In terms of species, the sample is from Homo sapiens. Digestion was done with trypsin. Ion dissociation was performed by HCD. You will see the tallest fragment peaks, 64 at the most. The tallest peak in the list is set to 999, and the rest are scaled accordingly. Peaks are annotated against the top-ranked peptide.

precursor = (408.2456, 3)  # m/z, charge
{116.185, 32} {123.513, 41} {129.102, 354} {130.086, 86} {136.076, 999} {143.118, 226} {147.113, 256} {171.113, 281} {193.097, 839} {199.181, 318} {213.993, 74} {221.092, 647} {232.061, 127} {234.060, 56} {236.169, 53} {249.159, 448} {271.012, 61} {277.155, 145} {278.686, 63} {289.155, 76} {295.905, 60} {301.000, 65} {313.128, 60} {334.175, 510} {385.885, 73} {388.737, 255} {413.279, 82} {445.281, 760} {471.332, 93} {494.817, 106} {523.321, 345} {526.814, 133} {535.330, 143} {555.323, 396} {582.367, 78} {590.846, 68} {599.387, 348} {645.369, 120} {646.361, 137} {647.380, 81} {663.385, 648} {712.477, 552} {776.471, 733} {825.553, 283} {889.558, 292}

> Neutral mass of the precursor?
The neutral mass is 1221.715 Da, from (m/z − 1.00728) × 3.

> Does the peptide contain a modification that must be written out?
Yes (oxidation on M7).

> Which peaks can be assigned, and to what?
{"136.076": "imm Y", "193.097": "int(GY-CO)", "445.281": "y7++", "776.471": "y6", "663.385": "y5", "221.092": "int(GY)", "712.477": "y6-CH4SO", "334.175": "b3", "249.159": "int(YL-CO)", "555.323": "y9++", "129.102": "y1-H2O", "599.387": "y5-CH4SO", "523.321": "y9-CH4SO++", "889.558": "y7", "825.553": "y7-CH4SO", "171.113": "b2", "147.113": "y1", "388.737": "y6++", "143.118": "a2", "277.155": "int(YL)", "535.330": "y4", "646.361": "y5-NH3", "526.814": "y8++", "494.817": "y8-CH4SO++", "471.332": "y4-CH4SO", "130.086": "y1-NH3", "413.279": "y7-CH4SO++"}

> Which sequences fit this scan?
  LGYLIQM[+15.9949]LKK	secure, 99%

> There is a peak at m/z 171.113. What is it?
The signal at m/z 171.113 is annotated b2: the first 2 residues (LG), charge 1+.

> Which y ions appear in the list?
y1, y4, y5, y6, y7, y8 and y9.